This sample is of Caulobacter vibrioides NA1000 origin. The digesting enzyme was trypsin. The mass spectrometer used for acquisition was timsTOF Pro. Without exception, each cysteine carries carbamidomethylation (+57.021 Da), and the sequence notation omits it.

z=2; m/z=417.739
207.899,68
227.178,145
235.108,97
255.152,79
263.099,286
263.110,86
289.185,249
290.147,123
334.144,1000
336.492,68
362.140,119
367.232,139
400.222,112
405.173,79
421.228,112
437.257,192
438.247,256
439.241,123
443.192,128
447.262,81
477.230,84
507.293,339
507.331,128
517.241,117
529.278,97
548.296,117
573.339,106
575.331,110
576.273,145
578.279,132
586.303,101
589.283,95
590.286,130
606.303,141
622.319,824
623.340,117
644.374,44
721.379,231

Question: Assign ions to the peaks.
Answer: 289.185 is y3, 507.293 is y5, 622.319 is y6, 721.379 is y7

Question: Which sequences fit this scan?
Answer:
1) LVDFAAAK, very strong, 98%